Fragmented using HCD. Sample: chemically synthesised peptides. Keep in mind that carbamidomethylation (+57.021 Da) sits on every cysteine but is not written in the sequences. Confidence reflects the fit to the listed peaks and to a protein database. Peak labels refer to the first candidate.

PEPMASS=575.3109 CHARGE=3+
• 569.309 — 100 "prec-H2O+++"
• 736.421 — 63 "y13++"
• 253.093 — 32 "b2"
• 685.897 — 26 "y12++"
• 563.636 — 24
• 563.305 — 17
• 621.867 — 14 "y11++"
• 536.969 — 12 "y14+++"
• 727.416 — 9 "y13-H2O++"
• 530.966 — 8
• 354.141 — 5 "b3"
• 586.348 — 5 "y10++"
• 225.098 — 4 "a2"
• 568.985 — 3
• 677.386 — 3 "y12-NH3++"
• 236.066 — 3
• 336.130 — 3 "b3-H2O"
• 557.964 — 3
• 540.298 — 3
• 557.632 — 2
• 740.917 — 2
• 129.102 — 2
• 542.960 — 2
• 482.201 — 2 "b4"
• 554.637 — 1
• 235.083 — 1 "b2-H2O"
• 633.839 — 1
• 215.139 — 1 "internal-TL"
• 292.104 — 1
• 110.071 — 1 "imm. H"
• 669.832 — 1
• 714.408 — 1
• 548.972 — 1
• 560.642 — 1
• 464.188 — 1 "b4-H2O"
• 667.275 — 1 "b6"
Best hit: DHTQANIQATLIRSR (prob. 90%)
Mods: none
Calculated monoisotopic mass: 1722.9125 Da
Backbone bonds with an ion: 6 of 14